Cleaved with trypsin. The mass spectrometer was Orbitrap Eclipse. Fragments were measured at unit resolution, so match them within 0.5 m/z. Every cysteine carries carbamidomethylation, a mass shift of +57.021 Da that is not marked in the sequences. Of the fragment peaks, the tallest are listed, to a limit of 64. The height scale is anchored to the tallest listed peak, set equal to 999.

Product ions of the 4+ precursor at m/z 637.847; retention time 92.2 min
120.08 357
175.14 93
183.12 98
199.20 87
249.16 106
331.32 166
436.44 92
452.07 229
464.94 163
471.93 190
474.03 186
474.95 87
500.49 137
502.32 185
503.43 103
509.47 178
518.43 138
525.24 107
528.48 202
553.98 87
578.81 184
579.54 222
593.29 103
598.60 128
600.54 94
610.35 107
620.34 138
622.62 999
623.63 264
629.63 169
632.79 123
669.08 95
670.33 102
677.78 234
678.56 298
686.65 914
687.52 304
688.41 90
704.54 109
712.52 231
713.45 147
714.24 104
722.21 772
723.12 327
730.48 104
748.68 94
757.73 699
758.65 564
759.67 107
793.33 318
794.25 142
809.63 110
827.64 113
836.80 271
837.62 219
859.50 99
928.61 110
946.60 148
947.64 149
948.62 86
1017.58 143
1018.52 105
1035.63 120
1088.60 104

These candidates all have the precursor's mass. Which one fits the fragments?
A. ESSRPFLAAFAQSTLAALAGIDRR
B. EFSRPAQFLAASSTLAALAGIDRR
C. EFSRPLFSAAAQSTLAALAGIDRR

C, namely EFSRPLFSAAAQSTLAALAGIDRR. Compare the matched b and y ions: 13 for A, 11 for B and 17 for C.

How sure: 99%
Explained peaks:
y1 175.14
y2 331.32
y8++ 436.44
y9++ 471.93
y10++ 528.48
y12++ 622.62
y13++ 686.65
y14++ 722.21
y15++ 757.73
y16++ 793.33
y17++ 836.80
b6 730.48
b9 1035.63
b9++ 518.43
b10++ 553.98
y6-NH3 670.33
b4-H2O 502.32
b7-H2O 859.50
b9-H2O 1017.58
b10-H2O 1088.60
a2 249.16
F immonium 120.08
b9-H2O M+1 1018.52